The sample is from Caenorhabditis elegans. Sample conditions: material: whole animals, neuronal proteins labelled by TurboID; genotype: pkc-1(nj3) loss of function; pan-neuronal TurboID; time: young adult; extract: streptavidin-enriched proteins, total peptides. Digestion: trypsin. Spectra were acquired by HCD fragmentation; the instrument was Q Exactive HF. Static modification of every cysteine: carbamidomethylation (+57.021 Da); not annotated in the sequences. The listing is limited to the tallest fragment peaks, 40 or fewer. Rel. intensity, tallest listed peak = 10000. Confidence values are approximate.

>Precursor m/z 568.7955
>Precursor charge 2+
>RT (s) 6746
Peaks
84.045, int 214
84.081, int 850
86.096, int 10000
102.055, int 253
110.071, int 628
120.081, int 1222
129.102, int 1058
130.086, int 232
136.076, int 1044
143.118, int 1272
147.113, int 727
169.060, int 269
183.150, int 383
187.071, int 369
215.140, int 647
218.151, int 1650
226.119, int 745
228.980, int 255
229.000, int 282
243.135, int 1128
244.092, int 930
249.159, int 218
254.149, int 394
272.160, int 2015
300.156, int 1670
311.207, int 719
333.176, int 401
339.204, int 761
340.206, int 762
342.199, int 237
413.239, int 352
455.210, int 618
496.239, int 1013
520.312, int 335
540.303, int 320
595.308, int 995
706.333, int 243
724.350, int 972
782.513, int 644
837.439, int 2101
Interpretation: (+42.01)-SGILEVYDAK - firm
Explained intensity: 73%; Cleavages seen: 8 of 9; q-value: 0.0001; Protein: Probable very-long-chain enoyl-CoA reductase art-1 (art-1, Q9N5Y2); Residues: 2-11; Protein's organism: Caenorhabditis elegans; Order not fixed by the main ion series: S1-G2
Matched peaks:
m/z 86.096: imm(L/I)
m/z 837.439: y7
m/z 272.160: a3
m/z 300.156: b3
m/z 218.151: y2
m/z 243.135: int LE
m/z 129.102: y1-H2O
m/z 136.076: imm(Y)
m/z 496.239: y4
m/z 595.308: y5
m/z 724.350: y6
m/z 84.081: imm(K-NH3)
m/z 147.113: y1
m/z 215.140: int LE-CO
m/z 333.176: y3
m/z 187.071: b2
m/z 413.239: b4
m/z 169.060: b2-H2O
m/z 102.055: a1
m/z 706.333: y6-H2O
m/z 342.199: int LEV
m/z 130.086: y1-NH3
m/z 84.045: imm(E-H2O)